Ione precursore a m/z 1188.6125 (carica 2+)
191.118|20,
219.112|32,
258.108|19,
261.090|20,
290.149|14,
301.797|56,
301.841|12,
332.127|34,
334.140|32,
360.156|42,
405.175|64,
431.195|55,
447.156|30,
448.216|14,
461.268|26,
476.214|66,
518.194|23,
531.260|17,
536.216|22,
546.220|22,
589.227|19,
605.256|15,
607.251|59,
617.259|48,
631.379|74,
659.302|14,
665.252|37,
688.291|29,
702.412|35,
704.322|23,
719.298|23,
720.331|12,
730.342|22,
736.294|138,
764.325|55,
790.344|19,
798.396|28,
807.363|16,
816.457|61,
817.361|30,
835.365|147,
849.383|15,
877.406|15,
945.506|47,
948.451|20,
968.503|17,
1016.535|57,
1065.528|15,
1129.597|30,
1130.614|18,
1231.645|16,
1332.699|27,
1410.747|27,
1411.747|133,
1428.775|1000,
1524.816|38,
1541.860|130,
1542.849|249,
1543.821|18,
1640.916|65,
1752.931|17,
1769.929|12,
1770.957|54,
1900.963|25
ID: AFADAMEVIPTTLAENAGLNSIK
Est. probability: 99%
Alternative assignments: none found
Theoretical neutral mass: 2375.2043 Da; Precursor error: +2.6 ppm; Cleavages seen: 14 of 22; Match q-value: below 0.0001; Precursor neutral mass: 2375.210 Da
Peak assignments: 191.118 is a2, 219.112 is b2, 258.108 is internal ADA, 261.090 is internal ME, 290.149 is b3, 332.127 is internal AME, 334.140 is internal FAD, 360.156 is internal MEV, 405.175 is b4, 431.195 is internal AMEV, 447.156 is internal DAME, 448.216 is a5, 461.268 is y4, 476.214 is b5, 607.251 is b6, 631.379 is y6, 702.412 is y7, 736.294 is b7, 816.457 is y8, 817.361 is b8-H2O, 835.365 is b8, 945.506 is y9, 948.451 is b9, 1016.535 is y10, 1410.747 is y14-H2O, 1411.747 is y14-NH3, 1428.775 is y14, 1524.816 is y15-NH3, 1541.860 is y15, 1640.916 is y16, 1752.931 is y17-NH3

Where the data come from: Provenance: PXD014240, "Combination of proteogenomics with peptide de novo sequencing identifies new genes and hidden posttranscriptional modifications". Organism: Sordaria macrospora. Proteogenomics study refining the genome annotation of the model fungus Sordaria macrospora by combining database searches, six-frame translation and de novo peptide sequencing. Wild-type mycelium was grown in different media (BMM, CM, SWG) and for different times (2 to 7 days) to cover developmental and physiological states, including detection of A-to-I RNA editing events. Sample details: strain: R19027 (wild type); genotype: wild type; genome: PRJNA391581; material: mycelium; time: 7 days; medium: BMM liquid medium; method: trypsin digestion, pH 8. Digestion of the proteins employed trypsin.